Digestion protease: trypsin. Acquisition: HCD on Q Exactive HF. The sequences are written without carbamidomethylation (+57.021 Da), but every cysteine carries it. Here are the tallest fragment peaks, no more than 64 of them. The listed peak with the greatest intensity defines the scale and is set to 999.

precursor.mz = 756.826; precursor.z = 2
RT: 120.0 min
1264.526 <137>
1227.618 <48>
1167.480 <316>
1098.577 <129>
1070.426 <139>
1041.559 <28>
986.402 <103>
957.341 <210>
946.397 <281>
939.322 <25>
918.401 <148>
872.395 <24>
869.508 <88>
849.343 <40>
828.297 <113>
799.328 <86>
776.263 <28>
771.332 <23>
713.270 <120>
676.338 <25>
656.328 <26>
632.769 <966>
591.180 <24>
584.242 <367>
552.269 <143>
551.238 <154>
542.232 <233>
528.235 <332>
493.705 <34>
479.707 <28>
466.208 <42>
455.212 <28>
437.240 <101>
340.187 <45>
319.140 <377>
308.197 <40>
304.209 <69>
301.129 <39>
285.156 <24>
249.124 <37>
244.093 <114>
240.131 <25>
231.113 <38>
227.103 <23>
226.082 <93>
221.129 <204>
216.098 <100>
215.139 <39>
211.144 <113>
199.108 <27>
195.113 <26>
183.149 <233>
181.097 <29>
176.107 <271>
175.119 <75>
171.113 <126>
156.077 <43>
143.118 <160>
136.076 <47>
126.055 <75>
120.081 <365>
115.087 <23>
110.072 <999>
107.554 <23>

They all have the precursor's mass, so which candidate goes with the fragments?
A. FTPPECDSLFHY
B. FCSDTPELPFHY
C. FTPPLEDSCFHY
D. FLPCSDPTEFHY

Selected: C, FTPPLEDSCFHY. Matched b and y ion counts: 8 for A, 3 for B, 11 for C and 3 for D.

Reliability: 99%
Fragment assignments:
* 110.07 = immonium H
* 632.77 = y10 2+
* 319.14 = y2
* 584.24 = y9 2+
* 120.08 = immonium F
* 1167.48 = y9
* 183.15 = PL-CO internal
* 957.34 = y7
* 221.13 = a2
* 552.27 = PPLED internal
* 1070.43 = y8
* 1264.53 = y10
* 171.11 = TP-CO internal
* 713.27 = y5
* 211.14 = PL internal
* 828.30 = y6
* 437.24 = PPLE internal
* 136.08 = immonium Y
* 340.19 = PLE internal
* 466.21 = y3
* 308.20 = PPL internal
* 301.13 = y2-H2O
* 231.11 = b2-H2O
* 249.12 = b2
* 181.10 = TP-H2O internal
* 455.21 = PLED internal
* 199.11 = TP internal
* 195.11 = PP internal
* 939.32 = y7-H2O